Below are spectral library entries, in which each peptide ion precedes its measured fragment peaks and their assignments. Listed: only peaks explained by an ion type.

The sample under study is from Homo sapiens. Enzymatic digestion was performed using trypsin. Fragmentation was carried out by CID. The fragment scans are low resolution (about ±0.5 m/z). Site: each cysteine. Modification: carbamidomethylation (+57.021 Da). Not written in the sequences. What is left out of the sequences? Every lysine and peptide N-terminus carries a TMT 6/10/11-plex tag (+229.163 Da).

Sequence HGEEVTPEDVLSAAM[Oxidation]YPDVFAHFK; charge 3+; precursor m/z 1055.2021
376.12 | 20 = y1
523.18 | 39 = y2
595.42 | 27 = y8++
612.59 | 40 = b9++
660.26 | 38 = y3
661.87 | 51 = b10++
676.94 | 15 = y9++
731.21 | 26 = y4
752.82 | 28 = b12-H2O++
781.33 | 20 = b5
786.36 | 67 = y11++
832.92 | 46 = b14++
878.39 | 33 = y5
879.45 | 17 = y5 isotope
882.32 | 55 = b6
883.29 | 24 = b6 isotope
906.26 | 15 = b15++
977.36 | 17 = y6
988.02 | 18 = b16++
1027.51 | 32 = b17-H2O++
1036.36 | 15 = b17++
1094.36 | 15 = b18++
1189.53 | 100 = y8
1223.45 | 21 = b9
1322.45 | 23 = b10
1352.64 | 30 = y9
1435.67 | 37 = b11
1436.68 | 40 = b11 isotope
1499.65 | 15 = y10
Reliability: 99%

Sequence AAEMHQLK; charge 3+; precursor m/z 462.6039
376.28 | 74 = y1
377.77 | 30 = y4++
385.43 | 50 = b5++
443.38 | 63 = y5++
449.31 | 100 = b6++
456.88 | 69 = precursor-H2O+++
473.23 | 5 = a3
489.30 | 80 = y2
490.38 | 20 = y2 isotope
501.23 | 59 = b3
502.21 | 11 = b3 isotope
505.87 | 25 = b7++
599.30 | 6 = y3-H2O
617.33 | 56 = y3
618.37 | 12 = y3 isotope
632.24 | 43 = b4
633.28 | 11 = b4 isotope
769.26 | 21 = b5
770.29 | 8 = b5 isotope
Reliability: 98%

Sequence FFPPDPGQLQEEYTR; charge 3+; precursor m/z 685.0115
439.15 | 10 = y3
524.23 | 23 = b2
558.71 | 19 = b8++
568.07 | 9 = y4
611.11 | 100 = y10++
615.23 | 44 = b9++
697.14 | 16 = y5
807.23 | 5 = y6-H2O
808.23 | 9 = y6-NH3 or b12++
825.26 | 18 = y6
833.29 | 62 = b5
938.25 | 9 = y7
Reliability: 99%

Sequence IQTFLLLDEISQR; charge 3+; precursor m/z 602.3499
174.97 | 3 = y1
303.07 | 22 = y2
372.11 | 4 = y3-H2O
373.12 | 9 = y3-NH3
390.16 | 73 = y3
391.20 | 24 = y3 isotope
430.84 | 10 = y7++
471.18 | 5 = b2
473.65 | 100 = b6++
487.52 | 10 = y8++
503.19 | 26 = y4
504.20 | 11 = y4 isotope
530.18 | 79 = b7++
572.30 | 3 = b3
587.68 | 9 = b8++
632.19 | 12 = y5
652.26 | 54 = b9++
708.81 | 77 = b10++
719.29 | 12 = b4
729.26 | 8 = y6-H2O
747.23 | 53 = y6
752.31 | 42 = b11++
832.38 | 26 = b5
860.31 | 14 = y7
945.46 | 21 = b6
1058.56 | 5 = b7
Reliability: 99%